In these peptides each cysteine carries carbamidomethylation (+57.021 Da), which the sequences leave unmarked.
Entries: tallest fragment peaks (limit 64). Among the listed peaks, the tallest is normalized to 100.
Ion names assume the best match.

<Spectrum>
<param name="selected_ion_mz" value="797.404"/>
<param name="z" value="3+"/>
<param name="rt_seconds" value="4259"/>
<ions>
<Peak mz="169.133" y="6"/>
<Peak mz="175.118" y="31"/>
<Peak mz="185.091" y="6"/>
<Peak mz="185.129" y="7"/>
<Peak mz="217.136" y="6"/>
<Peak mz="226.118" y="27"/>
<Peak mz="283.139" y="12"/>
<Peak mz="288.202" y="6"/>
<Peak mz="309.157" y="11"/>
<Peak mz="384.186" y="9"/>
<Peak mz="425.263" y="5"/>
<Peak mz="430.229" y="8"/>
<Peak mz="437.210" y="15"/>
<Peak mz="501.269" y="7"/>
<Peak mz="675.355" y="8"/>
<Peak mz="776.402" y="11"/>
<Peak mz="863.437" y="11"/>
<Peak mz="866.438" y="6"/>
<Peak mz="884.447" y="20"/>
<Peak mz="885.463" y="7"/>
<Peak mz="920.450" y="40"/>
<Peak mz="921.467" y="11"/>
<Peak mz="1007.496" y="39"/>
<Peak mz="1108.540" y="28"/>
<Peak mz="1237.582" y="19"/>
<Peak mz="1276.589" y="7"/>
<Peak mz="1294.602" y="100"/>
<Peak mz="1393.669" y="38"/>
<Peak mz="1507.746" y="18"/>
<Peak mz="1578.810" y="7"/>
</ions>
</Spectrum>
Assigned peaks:
175.118  y1+
288.202  y2+
425.263  y3+
675.355  y5+
776.402  y6+
863.437  y7+
920.450  y8+
1007.496  y9+
1108.540  y10+
1237.582  y11+
1294.602  y12+
1393.669  y13+
283.139  b3+
384.186  b4+
884.447  b10+
1276.589  y12-H2O+
437.210  b5-H2O+
866.438  b10-H2O+
185.129  int(LA)
226.118  int(PQ)
Leading candidate: GPQTASSLAALVGETSGSTSYHLR - 0.99
Modifications: none; Formula: C101H164N30O37; Matched intensity: 84%; Bond coverage: 15 of 23; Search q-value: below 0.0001; Source protein: Helix-turn-helix domain-containing protein (NMQ05_07590, A0ACD4B9Y9); Residues: 34-57

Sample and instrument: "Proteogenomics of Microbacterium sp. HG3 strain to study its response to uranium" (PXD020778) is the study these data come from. Material from Microbacterium sp. was analysed. Conditions of this sample: strain: HG3. Proteins were proteolysed with trypsin. MS used: Q Exactive HF.